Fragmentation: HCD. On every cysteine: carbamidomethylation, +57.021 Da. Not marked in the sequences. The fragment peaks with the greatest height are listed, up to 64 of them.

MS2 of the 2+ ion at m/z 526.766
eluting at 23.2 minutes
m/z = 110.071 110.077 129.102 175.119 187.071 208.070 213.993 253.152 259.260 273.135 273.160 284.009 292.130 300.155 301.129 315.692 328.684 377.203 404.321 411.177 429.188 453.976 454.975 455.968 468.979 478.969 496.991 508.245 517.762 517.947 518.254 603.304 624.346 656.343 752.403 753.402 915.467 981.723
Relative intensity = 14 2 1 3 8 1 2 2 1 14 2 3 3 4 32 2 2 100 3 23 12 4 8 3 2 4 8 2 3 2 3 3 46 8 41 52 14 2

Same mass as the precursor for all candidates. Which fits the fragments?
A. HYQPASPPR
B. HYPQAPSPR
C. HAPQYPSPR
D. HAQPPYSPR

Option: A; peptide: HYQPASPPR. For the b and y ions, the match counts are 6 for A, 4 for B, 2 for C and 2 for D.

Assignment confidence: firm
Interpreted peaks:
immonium H: 110.071
y1: 175.119
a2: 273.135
int YQ: 292.130
b2: 301.129
b3-H2O: 411.177
b3: 429.188
precursor-H2O^2: 517.762
precursor-NH3^2: 518.254
y6: 624.346
y7: 752.403
y8: 915.467